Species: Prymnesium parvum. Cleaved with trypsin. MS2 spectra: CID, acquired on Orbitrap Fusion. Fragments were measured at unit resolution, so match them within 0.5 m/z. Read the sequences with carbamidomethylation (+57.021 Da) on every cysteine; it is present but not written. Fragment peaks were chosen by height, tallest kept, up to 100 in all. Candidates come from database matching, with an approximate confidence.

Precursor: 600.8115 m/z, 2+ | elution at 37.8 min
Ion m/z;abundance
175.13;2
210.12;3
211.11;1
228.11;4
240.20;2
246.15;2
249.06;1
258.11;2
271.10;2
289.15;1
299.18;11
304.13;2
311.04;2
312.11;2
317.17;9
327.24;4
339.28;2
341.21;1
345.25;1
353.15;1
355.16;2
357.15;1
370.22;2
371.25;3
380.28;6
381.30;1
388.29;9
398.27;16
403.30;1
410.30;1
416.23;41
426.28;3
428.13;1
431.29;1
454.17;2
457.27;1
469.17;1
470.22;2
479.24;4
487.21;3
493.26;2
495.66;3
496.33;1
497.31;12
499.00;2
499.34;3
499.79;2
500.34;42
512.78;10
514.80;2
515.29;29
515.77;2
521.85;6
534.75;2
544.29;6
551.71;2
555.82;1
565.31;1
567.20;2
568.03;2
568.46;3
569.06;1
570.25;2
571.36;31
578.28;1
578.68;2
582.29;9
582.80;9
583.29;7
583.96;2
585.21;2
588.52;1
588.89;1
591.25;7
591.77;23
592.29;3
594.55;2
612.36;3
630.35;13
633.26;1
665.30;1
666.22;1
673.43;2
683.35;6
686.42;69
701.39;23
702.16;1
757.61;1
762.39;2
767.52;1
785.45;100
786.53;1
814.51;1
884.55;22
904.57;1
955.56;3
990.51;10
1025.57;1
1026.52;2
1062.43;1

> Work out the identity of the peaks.
785.45 -> y_7, 686.42 -> y_6, 500.34 -> y_4, 416.23 -> b_5, 571.36 -> y_5, 515.29 -> b_6, 701.39 -> b_8, 591.77 -> precursor-H2O²⁺, 884.55 -> y_8, 398.27 -> b_5-H2O, 630.35 -> b_7, 497.31 -> b_6-H2O, 299.18 -> b_4-H2O, 512.78 -> y_10-H2O²⁺, 388.29 -> a_5, 317.17 -> b_4, 683.35 -> b_8-H2O, 521.85 -> y_10²⁺, 228.11 -> b_3-H2O, 955.56 -> y_9, 612.36 -> b_7-H2O, 175.13 -> y_1, 304.13 -> y_2, 1026.52 -> b_11, 786.53 -> y_7 M+1

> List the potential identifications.
ASSAVVDAPVER
Probability correct: 99%